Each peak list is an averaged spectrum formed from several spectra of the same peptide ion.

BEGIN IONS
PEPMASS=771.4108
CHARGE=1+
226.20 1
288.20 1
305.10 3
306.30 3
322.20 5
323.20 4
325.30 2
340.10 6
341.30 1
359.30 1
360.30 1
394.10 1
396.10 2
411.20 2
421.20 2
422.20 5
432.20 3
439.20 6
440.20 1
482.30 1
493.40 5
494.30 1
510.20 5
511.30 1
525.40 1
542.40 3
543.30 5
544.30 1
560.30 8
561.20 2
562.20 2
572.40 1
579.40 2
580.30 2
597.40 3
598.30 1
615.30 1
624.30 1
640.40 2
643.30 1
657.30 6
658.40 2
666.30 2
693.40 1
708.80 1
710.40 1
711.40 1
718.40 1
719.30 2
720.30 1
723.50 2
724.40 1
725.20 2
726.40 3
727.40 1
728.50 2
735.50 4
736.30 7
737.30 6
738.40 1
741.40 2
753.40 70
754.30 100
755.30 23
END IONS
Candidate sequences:
1. NPQVASR (secure, 99%)
Modifications: none | Molecular formula: C31H54N12O11 | Theoretical neutral mass: 770.4035 Da | Bonds covered: 3 of 6 | Order not shown by the fragments: V4-R7
Matched peaks: y4 at 432.20, y5 at 560.30, y6 at 657.30, prec-H2O at 753.40, prec-NH3 at 754.30, y5+i at 561.20, y6+i at 658.40

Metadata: The sample was taken from Escherichia coli. The peptide ions were fragmented by CID. Expect fragment mass errors of up to 0.5 m/z.